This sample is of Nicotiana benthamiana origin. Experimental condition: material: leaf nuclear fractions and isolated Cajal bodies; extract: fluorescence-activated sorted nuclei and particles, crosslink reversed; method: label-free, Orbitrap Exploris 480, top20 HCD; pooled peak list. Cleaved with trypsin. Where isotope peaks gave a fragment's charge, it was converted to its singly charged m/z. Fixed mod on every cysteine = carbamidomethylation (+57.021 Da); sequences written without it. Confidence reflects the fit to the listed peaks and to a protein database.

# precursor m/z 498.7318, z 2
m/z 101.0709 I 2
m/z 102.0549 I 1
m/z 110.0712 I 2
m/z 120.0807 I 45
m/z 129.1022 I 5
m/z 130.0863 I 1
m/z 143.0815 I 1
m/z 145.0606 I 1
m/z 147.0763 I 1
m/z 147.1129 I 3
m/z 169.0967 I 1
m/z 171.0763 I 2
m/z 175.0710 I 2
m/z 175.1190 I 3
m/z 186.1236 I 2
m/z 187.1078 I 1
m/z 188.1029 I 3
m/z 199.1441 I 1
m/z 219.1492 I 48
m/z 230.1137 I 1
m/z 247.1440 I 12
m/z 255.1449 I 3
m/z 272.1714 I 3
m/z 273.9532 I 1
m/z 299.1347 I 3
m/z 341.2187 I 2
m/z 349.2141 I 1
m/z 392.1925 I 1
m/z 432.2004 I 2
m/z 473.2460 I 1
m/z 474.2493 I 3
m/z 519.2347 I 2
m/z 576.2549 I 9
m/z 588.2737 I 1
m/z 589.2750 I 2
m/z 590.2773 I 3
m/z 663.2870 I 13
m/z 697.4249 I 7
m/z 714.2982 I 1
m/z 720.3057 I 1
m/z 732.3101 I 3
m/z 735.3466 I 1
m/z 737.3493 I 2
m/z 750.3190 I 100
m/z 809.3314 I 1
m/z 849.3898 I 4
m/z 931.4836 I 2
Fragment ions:
175.1190 → y1
272.1714 → y2
432.2004 → y3
519.2347 → y4
576.2549 → y5
663.2870 → y6
750.3190 → y7
849.3898 → y8
247.1440 → b2
255.1449 → y2-NH3
732.3101 → y7-H2O
219.1492 → a2
145.0606 → int(SG)
147.0763 → int(SS-CO)
169.0967 → int(VS-H2O)
175.0710 → int(SS)
187.1078 → int(VS)
120.0807 → Imm-F
Top hit: FVSSGSCPR (0.99)
PTMs: only the fixed ones | Elemental formula: C41H65N13O14S | Monoisotopic mass: 995.4495 Da | Precursor error: -0.4 ppm | Share of listed intensity explained: 81% | Bond coverage: 8 of 8 | Precursor neutral mass: 995.449 Da